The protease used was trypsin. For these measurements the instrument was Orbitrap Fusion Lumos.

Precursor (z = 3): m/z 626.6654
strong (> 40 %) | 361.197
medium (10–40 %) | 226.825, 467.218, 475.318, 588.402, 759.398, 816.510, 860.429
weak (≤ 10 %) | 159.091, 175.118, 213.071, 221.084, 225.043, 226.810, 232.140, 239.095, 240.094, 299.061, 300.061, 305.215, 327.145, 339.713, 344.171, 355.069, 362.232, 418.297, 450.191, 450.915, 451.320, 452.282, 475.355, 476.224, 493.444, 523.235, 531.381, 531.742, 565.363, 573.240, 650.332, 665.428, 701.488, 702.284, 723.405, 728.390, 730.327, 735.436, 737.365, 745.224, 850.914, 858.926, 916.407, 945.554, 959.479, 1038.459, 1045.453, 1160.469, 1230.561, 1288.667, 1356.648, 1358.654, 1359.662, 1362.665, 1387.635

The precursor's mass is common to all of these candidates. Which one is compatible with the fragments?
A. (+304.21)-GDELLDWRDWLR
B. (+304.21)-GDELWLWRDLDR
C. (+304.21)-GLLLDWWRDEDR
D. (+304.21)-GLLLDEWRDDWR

D; (+304.21)-GLLLDEWRDDWR. b and y ions matched in the spectrum: 2 for A, 3 for B, 7 for C and 12 for D.

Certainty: 99%
Fragment annotation: 361.197 y2; 759.398 b10^2; 588.402 b3; 475.318 b2; 467.218 y6^2; 816.510 b5; 531.742 y7^2; 175.118 y1; 159.091 immonium W; 573.240 y4-H2O; 476.224 y3; 344.171 y2-NH3; 945.554 b6; 1160.469 y8-NH3; 362.232 b1; 701.488 b4; 1045.453 y7-NH3; 916.407 y6-NH3; 730.327 y5-NH3; 305.215 tag ion